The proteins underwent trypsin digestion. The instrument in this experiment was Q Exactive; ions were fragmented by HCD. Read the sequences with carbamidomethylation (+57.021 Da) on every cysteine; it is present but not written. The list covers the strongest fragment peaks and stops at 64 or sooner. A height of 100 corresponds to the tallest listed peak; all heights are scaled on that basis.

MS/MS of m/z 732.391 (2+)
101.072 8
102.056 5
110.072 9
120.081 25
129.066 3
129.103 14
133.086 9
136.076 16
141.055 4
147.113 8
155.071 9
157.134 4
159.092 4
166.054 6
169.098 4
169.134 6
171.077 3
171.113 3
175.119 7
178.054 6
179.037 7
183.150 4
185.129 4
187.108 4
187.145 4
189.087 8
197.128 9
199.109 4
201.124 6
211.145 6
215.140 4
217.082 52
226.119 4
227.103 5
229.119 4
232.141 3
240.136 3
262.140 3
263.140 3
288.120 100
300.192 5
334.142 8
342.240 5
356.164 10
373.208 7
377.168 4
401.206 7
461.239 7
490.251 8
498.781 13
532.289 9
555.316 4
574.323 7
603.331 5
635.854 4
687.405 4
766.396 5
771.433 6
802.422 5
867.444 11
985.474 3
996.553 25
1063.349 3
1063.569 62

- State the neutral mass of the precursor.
  It comes to 1462.767 Da, via (m/z − 1.00728) × 2.

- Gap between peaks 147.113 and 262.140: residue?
  For a gap of 115.027, the match is aspartate (D), with residue mass 115.027.

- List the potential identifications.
  SEALPVTYIIDDK
Chance of being right: 99%

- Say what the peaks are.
  immonium E 102.056; y1-H2O 129.103; immonium Y 136.076; y1 147.113; internal AL-CO 157.134; internal PV-CO 169.134; internal LP-CO 183.150; internal AL 185.129; a2 189.087; internal PV 197.128; internal VT 201.124; internal LP 211.145; b2 217.082; internal ID 229.119; y2 262.140; b3 288.120; a4 373.208; y3 377.168; b4 401.206; internal PVTY 461.239; y4 490.251; y9 2+ 532.289; internal PVTYI 574.323; y5 603.331; internal PVTYII 687.405; y6 766.396; y7 867.444; y9 1063.569

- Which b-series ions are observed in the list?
  b2, b3 and b4.